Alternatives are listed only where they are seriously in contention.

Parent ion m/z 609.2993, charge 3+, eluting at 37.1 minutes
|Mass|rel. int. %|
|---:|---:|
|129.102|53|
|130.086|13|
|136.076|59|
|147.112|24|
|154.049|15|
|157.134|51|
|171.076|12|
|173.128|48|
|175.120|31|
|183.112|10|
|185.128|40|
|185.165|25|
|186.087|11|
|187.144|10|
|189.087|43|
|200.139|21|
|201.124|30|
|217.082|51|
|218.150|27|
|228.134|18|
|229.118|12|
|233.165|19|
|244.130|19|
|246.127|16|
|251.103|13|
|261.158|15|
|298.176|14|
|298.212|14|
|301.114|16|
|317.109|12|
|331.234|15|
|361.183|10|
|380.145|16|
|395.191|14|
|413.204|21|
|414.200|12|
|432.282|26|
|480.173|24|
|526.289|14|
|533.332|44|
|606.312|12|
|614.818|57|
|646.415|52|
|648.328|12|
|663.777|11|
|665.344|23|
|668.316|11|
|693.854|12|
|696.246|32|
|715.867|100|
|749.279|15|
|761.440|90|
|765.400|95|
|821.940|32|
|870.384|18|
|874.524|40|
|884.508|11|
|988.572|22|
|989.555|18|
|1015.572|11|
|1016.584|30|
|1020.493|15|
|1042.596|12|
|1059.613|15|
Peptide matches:
- SEYSNDAANLDLTTIAK | 99%
Modifications: none
Elemental formula: C77H124N20O31
Calculated monoisotopic mass: 1824.8741 Da
Error: +1.1 ppm
Matched intensity: 53%
Backbone bonds with an ion: 13 of 16
Protein: 4-hydroxy-3-methylbut-2-enyl diphosphate reductase (ispH, B0MJ43)
Organism: Anaerostipes caccae
Measured neutral mass: 1824.876 Da
Residues whose order the peaks leave open: S1-E2, S4-D6
What each peak is: y7 = 761.440; imm Y = 136.076; y1-H2O = 129.102; y6 = 646.415; internal IA-CO = 157.134; b2 = 217.082; y5 = 533.332; a2 = 189.087; y8 = 874.524; internal IA = 185.128; b6 = 696.246; y2-NH3 = 201.124; y2 = 218.150; y4 = 432.282; internal YSND = 480.173; y1 = 147.112; y9 = 988.572; y2-H2O = 200.139; internal NL = 228.134; b3 = 380.145; internal NDA = 301.114; y3 = 331.234; y10 = 1059.613; b7-H2O = 749.279; y1-NH3 = 130.086; internal YS = 251.103; internal ANLD = 414.200; internal LD = 229.118; internal SND = 317.109; internal AN = 186.087

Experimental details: The study covers Anaerostipes caccae and Pseudoramibacter alactolyticus. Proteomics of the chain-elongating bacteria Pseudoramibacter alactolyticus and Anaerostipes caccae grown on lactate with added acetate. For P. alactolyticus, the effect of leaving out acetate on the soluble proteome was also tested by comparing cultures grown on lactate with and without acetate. Conditions of this sample: material: cells; time: mid-exponential phase. Digestion was done with trypsin. The instrument in this experiment was Q Exactive; ions were fragmented by HCD.